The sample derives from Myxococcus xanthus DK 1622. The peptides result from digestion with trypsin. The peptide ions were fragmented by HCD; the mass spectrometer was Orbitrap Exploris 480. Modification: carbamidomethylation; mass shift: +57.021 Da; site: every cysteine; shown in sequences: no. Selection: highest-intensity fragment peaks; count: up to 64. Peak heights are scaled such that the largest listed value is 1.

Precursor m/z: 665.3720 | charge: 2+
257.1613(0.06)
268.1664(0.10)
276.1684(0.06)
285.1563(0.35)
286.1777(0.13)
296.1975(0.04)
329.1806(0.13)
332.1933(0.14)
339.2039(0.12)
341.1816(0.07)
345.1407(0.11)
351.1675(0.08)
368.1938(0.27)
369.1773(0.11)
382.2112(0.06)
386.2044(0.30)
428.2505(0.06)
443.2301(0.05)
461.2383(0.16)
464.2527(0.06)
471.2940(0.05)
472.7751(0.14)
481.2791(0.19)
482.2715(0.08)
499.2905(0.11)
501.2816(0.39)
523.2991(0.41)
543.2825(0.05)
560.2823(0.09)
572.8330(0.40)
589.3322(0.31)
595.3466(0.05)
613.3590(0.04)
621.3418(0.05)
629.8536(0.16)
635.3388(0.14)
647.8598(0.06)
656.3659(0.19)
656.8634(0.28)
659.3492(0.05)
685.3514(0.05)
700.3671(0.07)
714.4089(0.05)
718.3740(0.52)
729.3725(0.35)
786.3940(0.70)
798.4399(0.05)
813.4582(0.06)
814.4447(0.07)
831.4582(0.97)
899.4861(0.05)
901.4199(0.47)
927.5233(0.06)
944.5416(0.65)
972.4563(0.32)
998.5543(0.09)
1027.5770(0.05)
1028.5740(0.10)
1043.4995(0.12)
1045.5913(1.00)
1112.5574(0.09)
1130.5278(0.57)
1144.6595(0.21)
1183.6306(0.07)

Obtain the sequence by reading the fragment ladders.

Converting the precursor at m/z 665.3720 (2+) to neutral mass gives 1328.729 Da.

From the C-terminus, the y series, with water plus one proton (19.018) as its origin:
y 332.1933: +313.1755 = a stretch of undetermined residues
y 461.2383: +129.0450 = E
y 589.3322: +128.0939 = K
y 718.3740: +129.0418 = E
y 831.4582: +113.0842 = L/I
y 944.5416: +113.0834 = L/I
y 1045.5913: +101.0497 = T
y 1144.6595: +99.0682 = V
Spacing between the final y ion and MH+: 185.08 = possibly A + N, or G + Q (order not shown)

Take a proton (1.007) as the start and read the b series from the N-terminus:
b 285.1563: +284.1490 = possibly Q + R (order not shown)
b 386.2044: +101.0481 = T
b 499.2905: +113.0861 = L/I
b 998.5543: +499.2638 = a stretch of undetermined residues
b 1183.6306: +185.0763 = possibly A + N, or G + Q (order not shown)
End of the b ladder to MH+ - H2O: 128.10 = K

Sequence with mass gaps: <gap 185.08>VTLLEKE<gap 185.0763>K. Leu and Ile weigh the same, so both are written L.

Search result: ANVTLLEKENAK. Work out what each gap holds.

Gap 185.08 -> AN (185.080)
Gap 185.0763 -> NA (185.080)
Whole peptide: calculated 1328.730 Da, measured 1328.729.

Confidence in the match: 99%
Peaks accounted for:
257.16 a3
285.16 b3
332.19 y3
368.19 b4-H2O
369.18 b4-NH3
386.20 b4
428.25 internal-NVTL
443.23 y4-H2O
461.24 y4
471.29 a5
472.78 y8 2+
481.28 b5-H2O
499.29 b5
523.30 y9 2+
572.83 y10 2+
589.33 y5
595.35 b6-NH3
621.34 y11-NH3 2+
629.85 y11 2+
656.37 prec-H2O 2+
656.86 prec-NH3 2+
700.37 y6-H2O
718.37 y6
831.46 y7
927.52 y8-NH3
944.54 y8
998.55 b9
1027.58 y9-H2O
1045.59 y9
1144.66 y10
1183.63 b11